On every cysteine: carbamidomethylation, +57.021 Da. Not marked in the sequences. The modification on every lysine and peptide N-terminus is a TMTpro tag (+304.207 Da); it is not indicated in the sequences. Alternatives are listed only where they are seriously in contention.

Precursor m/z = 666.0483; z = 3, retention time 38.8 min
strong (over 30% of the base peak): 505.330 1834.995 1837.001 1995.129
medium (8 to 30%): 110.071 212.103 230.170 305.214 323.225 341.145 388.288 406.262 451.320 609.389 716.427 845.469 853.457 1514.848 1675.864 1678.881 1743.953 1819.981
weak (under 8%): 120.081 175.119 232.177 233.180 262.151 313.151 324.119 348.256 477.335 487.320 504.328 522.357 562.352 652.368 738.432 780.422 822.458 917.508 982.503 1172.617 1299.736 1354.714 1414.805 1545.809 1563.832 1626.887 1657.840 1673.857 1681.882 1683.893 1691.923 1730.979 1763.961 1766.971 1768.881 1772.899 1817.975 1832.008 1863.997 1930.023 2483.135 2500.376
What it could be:
#1 TLQQEREELNK, probability 60%
Ions assigned: 451.320 -> y1+ +K, 406.262 -> b1+ +T, 1545.809 -> b10+, 1172.617 -> b7-NH3+, 305.214 -> cleaved tag

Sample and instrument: Species sampled: Rattus norvegicus. Sample conditions: material: hippocampus; time: aged (70 weeks old at start); tmt mix: ethanol gavage and water gavage rats; fraction: 20. Proteins were subjected to digestion with trypsin. Which instrument? Q Exactive HF.